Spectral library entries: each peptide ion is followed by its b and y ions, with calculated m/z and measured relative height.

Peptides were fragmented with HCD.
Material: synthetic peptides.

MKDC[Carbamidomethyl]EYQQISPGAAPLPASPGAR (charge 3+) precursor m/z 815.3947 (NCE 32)
175.119 : 0.03 y1
260.143 : 0.02 b2
328.180 : 0.21 y7++
375.170 : 0.02 b3
400.230 : 0.07 y4
433.248 : 0.03 y9++
468.767 : 0.01 y10++
478.186 : 0.02 b7++
487.262 : 0.06 y5
542.215 : 0.03 b8++
558.299 : 0.05 y6
581.322 : 0.08 y13++
642.273 : 0.01 b10++
655.352 : 0.68 y7
664.243 : 0.04 b5
768.436 : 0.06 y8
827.306 : 0.05 b6
865.489 : 1.00 y9
936.526 : 0.12 y10
955.365 : 0.06 b7
1007.563 : 0.03 y11
1064.585 : 0.06 y12
1083.423 : 0.08 b8
1161.637 : 0.23 y13
1196.507 : 0.07 b9
1248.670 : 0.08 y14
1283.539 : 0.07 b10
1508.651 : 0.01 b13
1579.688 : 0.02 b14

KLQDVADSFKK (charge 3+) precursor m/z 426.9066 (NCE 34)
147.113 : 0.17 y1
185.626 : 0.03 b3++
242.186 : 0.13 b2
243.140 : 0.03 b4++
255.158 : 0.12 y4++
275.208 : 0.40 y2
312.671 : 0.05 y5++
348.190 : 0.05 y6++
370.245 : 0.20 b3
422.276 : 0.17 y3
485.272 : 1.00 b4
509.308 : 0.35 y4
584.340 : 0.27 b5
624.335 : 0.37 y5
655.377 : 0.03 b6
695.372 : 0.27 y6
770.404 : 0.02 b7
794.441 : 0.02 y7
909.468 : 0.03 y8

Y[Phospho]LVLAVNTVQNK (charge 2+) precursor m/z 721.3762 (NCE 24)
147.113 : 0.03 y1
261.156 : 0.10 y2
357.121 : 0.54 b2
389.214 : 0.14 y3
456.189 : 0.85 b3
488.283 : 0.07 y4
493.785 : 0.03 y9++
543.319 : 0.10 y10++
569.273 : 0.27 b4
589.330 : 0.09 y5
640.311 : 0.31 b5
703.373 : 0.53 y6
739.379 : 0.19 b6
802.442 : 0.58 y7
853.422 : 0.02 b7
873.479 : 1.00 y8
954.470 : 0.03 b8
986.563 : 0.89 y9
1053.538 : 0.02 b9
1085.631 : 0.20 y10
1181.597 : 0.02 b10

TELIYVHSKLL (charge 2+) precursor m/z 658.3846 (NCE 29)
132.102 : 0.07 y1
231.098 : 1.00 b2
245.186 : 0.15 y2
344.182 : 0.72 b3
373.281 : 0.05 y3
430.255 : 0.06 y7++
457.266 : 0.15 b4
460.313 : 0.09 y4
486.797 : 0.05 y8++
536.295 : 0.06 b9++
543.340 : 0.19 y9++
592.837 : 0.14 b10++
597.372 : 0.26 y5
607.861 : 0.03 y10++
620.329 : 0.04 b5
696.440 : 0.16 y6
719.397 : 0.02 b6
856.456 : 0.04 b7
859.504 : 0.44 y7
943.488 : 0.03 b8
972.588 : 0.26 y8
1071.583 : 0.09 b9
1085.672 : 0.21 y9

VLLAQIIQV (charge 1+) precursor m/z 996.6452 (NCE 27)
213.160 : 0.05 b2
246.145 : 0.05 y2
326.244 : 0.13 b3
359.229 : 0.04 y3
397.281 : 0.12 b4
472.313 : 0.03 y4
525.340 : 0.59 b5
600.372 : 0.07 y5
638.424 : 1.00 b6
671.409 : 0.02 y6
751.508 : 0.34 b7
784.493 : 0.02 y7
879.566 : 0.12 b8

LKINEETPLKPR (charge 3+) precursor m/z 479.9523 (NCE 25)
242.186 : 0.14 b2
272.172 : 0.05 y2
305.705 : 0.16 y5++
355.270 : 0.04 b3
356.229 : 0.14 y6++
400.267 : 0.04 y3
420.751 : 0.04 y7++
485.272 : 0.04 y8++
513.351 : 0.04 y4
542.293 : 0.25 y9++
598.835 : 1.00 y10++
610.404 : 0.18 y5
662.883 : 0.09 y11++
711.451 : 0.04 y6
727.398 : 0.05 b6
828.446 : 0.04 b7
840.494 : 0.02 y7
969.536 : 0.02 y8

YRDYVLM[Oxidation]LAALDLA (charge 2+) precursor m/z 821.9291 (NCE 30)
203.139 : 0.46 y2
318.166 : 0.09 y3
431.250 : 0.12 y4
479.229 : 0.72 b7++
535.771 : 1.00 b8++
571.289 : 0.88 b9++
598.262 : 0.13 b4
606.808 : 0.51 b10++
663.350 : 0.07 b11++
697.330 : 0.36 b5
720.863 : 0.08 b12++
810.414 : 0.45 b6
957.450 : 0.88 b7
1070.534 : 0.48 b8
1141.571 : 0.62 b9
1212.608 : 0.86 b10
1325.692 : 0.22 b11
1440.719 : 0.68 b12

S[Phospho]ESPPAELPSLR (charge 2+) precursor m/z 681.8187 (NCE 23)
297.048 : 0.02 b2
384.080 : 0.03 b3
472.288 : 0.10 y4
490.282 : 1.00 y9++
533.798 : 0.06 y10++
585.372 : 0.04 y5
714.414 : 0.02 y6
778.266 : 0.01 b7
882.504 : 0.05 y8
891.350 : 0.02 b8
979.557 : 0.07 y9